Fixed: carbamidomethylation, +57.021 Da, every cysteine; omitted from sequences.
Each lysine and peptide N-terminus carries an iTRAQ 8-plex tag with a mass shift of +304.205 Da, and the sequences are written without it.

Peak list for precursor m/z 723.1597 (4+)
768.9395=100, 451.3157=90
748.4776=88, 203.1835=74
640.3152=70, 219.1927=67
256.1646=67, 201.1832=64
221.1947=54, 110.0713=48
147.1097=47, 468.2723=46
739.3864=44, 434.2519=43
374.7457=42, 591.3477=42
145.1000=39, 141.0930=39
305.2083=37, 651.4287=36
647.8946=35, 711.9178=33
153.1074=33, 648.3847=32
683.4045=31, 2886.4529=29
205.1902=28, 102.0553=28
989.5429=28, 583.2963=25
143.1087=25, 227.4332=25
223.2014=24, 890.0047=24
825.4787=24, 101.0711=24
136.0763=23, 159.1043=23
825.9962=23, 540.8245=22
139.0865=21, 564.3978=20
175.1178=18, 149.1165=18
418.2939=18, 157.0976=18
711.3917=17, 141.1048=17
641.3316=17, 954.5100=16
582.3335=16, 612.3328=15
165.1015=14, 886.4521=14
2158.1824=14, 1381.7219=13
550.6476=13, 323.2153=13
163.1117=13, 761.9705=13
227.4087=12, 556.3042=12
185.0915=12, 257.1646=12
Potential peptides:
- EVDKTLAGNLEESFPSLK (confidence 99%)
Precursor error: -5.7 ppm; Share of listed intensity explained: 34%; Backbone bonds with an ion: 13 of 17; Protein match: Protein SAAL1 (SAAL1, A0A452EMB7); Protein's organism: Capra hircus; Observed mass: 2888.610 Da
Assignments: 102.0553 [imm(E)], 305.2083 [whole tag], 374.7457 [y4²⁺], 434.2519 [b1], 451.3157 [y1], 540.8245 [b4²⁺], 564.3978 [y2], 591.3477 [b5²⁺], 647.8946 [b6²⁺], 651.4287 [y3], 683.4045 [b7²⁺], 711.9178 [b8²⁺], 748.4776 [y4], 768.9395 [b9²⁺], 825.4787 [b10²⁺], 890.0047 [b11²⁺]

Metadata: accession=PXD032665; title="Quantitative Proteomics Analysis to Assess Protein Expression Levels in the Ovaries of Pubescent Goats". organism=Capra hircus. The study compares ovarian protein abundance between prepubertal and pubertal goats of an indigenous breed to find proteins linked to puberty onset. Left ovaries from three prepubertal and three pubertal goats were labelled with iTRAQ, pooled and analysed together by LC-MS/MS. Conditions of this sample: strain: Anhui white goat; material: ovary; itraq mix: prepubertal and pubertal ovaries. The proteins had been digested by trypsin. The measurements were made on Q Exactive HF.